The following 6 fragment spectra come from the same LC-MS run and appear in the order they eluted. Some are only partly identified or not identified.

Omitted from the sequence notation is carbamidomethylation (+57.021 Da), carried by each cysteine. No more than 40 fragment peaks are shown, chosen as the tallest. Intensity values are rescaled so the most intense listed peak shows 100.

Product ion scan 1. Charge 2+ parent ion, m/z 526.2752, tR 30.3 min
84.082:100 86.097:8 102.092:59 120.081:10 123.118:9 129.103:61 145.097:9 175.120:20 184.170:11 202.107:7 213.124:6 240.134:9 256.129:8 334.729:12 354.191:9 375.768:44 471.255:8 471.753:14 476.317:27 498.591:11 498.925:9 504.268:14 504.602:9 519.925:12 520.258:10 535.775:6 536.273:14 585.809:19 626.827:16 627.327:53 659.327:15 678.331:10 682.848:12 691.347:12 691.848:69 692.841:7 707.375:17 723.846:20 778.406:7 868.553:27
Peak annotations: 84.082 [K-NH3 immonium], 129.103 [y1-H2O], 707.375 [y7], 120.081 [F immonium], 354.191 [y7++], 145.097 [a2], 256.129 [b3-H2O], 778.406 [y8]
Best candidate: ATTAPAFSASK
Match confidence: 60%

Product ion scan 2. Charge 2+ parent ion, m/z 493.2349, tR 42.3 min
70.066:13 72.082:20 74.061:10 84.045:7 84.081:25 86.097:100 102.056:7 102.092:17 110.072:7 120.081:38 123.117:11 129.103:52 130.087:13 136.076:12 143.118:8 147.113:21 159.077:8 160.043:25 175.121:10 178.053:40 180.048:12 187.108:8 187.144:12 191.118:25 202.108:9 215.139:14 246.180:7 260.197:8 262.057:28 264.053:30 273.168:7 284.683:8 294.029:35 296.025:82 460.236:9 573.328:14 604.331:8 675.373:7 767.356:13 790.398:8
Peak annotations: 129.103 [y1-H2O], 120.081 [F immonium], 191.118 [a2], 84.081 [K-NH3 immonium], 147.113 [y1], 72.082 [V immonium], 130.087 [y1-NH3], 767.356 [y7], 136.076 [Y immonium], 84.045 [E-H2O immonium], 102.056 [E immonium]
Best candidate: AFGVDYGEK
Match confidence: 90%
Elemental formula: C45H64N10O15; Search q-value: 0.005

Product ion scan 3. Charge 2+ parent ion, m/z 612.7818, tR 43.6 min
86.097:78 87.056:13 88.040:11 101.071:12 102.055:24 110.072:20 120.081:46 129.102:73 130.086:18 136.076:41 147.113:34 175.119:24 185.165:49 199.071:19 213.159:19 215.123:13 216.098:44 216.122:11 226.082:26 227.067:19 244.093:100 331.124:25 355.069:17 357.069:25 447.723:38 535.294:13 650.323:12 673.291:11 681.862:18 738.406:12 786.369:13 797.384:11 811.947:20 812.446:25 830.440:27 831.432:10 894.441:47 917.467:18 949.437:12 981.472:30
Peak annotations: 244.093 [b2], 86.097 [L/I immonium], 129.102 [y1-H2O], 894.441 [y7], 120.081 [F immonium], 216.098 [a2], 447.723 [y7++], 147.113 [y1], 981.472 [y8], 830.440 [y7-CH4SO], 226.082 [b2-H2O], 331.124 [b3], 102.055 [E immonium], 227.067 [b2-NH3], 130.086 [y1-NH3], 917.467 [y8-CH4SO], 87.056 [a1], 535.294 [y4], 650.323 [y5], 101.071 [Q immonium], 88.040 [D immonium], 797.384 [y6]
Best candidate: NESPFDM(+15.99)QIK
Match confidence: 99%
Elemental formula: C52H81N13O19S; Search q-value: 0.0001

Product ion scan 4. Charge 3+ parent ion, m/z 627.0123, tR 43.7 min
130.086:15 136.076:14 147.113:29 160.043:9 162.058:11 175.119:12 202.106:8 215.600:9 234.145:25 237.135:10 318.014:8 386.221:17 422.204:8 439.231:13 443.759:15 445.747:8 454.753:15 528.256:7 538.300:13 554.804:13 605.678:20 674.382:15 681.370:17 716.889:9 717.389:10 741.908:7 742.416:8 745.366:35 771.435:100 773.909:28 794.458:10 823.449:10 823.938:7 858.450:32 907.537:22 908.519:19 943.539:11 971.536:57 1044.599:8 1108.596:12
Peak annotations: 771.435 [y8], 971.536 [b8], 745.366 [b6], 858.450 [b7], 147.113 [y1], 773.909 [b14++], 234.145 [y2], 907.537 [b8-CH4SO], 605.678 [parent-CH4SO+++], 681.370 [b12++], 386.221 [y8++], 130.086 [y1-NH3], 454.753 [y9++], 674.382 [y7], 554.804 [b9++], 538.300 [int(PGVANV)], 439.231 [int(PGVAN)], 1108.596 [b9], 943.539 [a8], 717.389 [b13++ isotope], 823.449 [b15++], 716.889 [b13++], 1044.599 [b9-CH4SO], 445.747 [y9-H2O++]
Best candidate: RQM(+15.99)VVDIIHPGVANVSK
Match confidence: 99%
Elemental formula: C81H139N25O24S; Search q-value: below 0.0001

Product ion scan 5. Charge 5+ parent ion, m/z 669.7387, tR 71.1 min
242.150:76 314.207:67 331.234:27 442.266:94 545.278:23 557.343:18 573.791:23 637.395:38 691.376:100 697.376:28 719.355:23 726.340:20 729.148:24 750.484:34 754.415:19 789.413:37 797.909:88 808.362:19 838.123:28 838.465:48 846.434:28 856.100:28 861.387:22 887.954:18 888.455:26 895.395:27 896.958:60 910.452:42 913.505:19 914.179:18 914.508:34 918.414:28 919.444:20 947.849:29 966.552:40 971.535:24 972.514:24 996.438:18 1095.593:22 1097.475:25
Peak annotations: 910.452 [y23+++], 856.100 [y22+++], 719.355 [y13++], 726.340 [y6], 919.444 [b25+++]
Best candidate: AVSATSVYFESLPYRVHPDTGLIDHDDLAR
Match confidence: 60%

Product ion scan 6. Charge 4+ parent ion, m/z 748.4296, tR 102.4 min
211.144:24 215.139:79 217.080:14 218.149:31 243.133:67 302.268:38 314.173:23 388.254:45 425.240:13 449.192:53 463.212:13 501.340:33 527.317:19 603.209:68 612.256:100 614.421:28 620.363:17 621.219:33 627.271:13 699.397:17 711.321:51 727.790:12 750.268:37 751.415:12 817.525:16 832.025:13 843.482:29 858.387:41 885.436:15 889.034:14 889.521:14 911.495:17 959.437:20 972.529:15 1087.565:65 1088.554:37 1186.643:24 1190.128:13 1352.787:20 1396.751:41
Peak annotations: 215.139 [a2], 243.133 [b2], 1087.565 [y10], 388.254 [y4], 1396.751 [y13], 501.340 [y5], 218.149 [y2], 843.482 [y8], 614.421 [y6], 1186.643 [y11], 314.173 [b3], 972.529 [y9], 425.240 [int(PLVD)]
Best candidate: LEAAGLTLKDVEKLLPLVDENDLIGLAK
Match confidence: 90%
Elemental formula: C135H232N32O43; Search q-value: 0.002

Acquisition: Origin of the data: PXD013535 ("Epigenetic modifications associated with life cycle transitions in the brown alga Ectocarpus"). The sample originates from Ectocarpus siliculosus. Sample details: strain: Ec32; material: histones from isolated nuclei; extract: acid-extracted histones, SDS-PAGE gel band, protease digest. Enzyme used for proteolysis: trypsin. The mass spectrometer used was Q Exactive HF-X, with HCD as the fragmentation method.